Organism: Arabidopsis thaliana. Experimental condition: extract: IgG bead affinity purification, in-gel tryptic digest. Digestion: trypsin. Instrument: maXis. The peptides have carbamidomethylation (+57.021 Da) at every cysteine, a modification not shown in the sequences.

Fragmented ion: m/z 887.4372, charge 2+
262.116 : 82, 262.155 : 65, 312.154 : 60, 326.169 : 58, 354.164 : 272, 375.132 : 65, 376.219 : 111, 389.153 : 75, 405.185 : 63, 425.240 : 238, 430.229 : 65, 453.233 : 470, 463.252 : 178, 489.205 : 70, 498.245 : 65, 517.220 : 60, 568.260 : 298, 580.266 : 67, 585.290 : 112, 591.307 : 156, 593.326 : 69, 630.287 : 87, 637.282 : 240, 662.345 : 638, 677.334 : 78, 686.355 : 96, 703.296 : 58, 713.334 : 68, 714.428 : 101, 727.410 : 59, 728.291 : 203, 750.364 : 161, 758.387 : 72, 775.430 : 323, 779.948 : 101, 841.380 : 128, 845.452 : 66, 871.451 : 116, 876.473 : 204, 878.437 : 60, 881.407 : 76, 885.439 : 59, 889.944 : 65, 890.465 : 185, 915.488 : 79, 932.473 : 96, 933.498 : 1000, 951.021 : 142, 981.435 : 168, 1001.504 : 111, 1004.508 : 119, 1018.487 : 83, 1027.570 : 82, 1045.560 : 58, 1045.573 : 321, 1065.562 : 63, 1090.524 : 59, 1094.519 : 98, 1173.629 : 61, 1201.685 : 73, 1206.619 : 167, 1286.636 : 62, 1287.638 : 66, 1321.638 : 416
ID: [-17.0265]-QELVDCLGTIAQSGTAK
Certainty: 0.99
Could also be: none in contention
Observed mass: 1772.860 Da
Order not fixed by the main ion series: Q1-L3, G14-K17
Annotated peaks: 326.169 (a3), 354.164 (b3), 375.132 (internal VDC), 376.219 (y4), 425.240 (a4), 430.229 (y9-NH3^2), 453.233 (b4), 463.252 (y5), 568.260 (b5), 591.307 (y6), 662.345 (y7), 728.291 (b6), 758.387 (y15-H2O^2), 775.430 (y8), 841.380 (b7), 876.473 (y9), 878.437 (parent-H2O^2), 915.488 (y10-H2O), 933.498 (y10), 981.435 (b9-H2O), 1094.519 (b10-H2O), 1206.619 (y12), 1321.638 (y13)